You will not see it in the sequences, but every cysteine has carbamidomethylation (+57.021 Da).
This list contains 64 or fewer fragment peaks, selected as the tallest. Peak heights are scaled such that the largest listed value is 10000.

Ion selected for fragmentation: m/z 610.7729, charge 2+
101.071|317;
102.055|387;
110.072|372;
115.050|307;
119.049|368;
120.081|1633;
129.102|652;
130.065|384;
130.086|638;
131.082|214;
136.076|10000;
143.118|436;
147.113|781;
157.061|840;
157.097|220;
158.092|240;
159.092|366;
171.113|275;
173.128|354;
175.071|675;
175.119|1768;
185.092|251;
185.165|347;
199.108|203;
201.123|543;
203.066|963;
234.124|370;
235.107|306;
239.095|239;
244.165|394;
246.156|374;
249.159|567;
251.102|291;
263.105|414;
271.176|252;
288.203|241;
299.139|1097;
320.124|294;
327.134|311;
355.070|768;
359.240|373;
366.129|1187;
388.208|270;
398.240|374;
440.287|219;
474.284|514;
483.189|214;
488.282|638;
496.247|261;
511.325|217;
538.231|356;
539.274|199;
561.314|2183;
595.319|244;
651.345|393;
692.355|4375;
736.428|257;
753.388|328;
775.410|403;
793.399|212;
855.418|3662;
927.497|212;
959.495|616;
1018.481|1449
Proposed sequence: SDYYMSWIR
Confidence: near certain, 99%
Mods: none
Elemental formula: C56H77N13O16S
Theoretical neutral mass: 1219.5332 Da
Intensity explained: 60%
Observed mass: 1219.531 Da
Residues whose order the peaks leave open: S1-D2
Fragment assignments: 136.076 immonium Y, 158.092 y1-NH3, 159.092 immonium W, 175.071 a2, 175.119 y1, 203.066 b2, 271.176 y2-NH3, 288.203 y2, 299.139 internal-YY-CO, 327.134 internal-YY, 366.129 b3, 474.284 y3, 561.314 y4, 692.355 y5, 855.418 y6, 1018.481 y7

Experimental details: Taxonomy: Homo sapiens. Ions fragmented via HCD.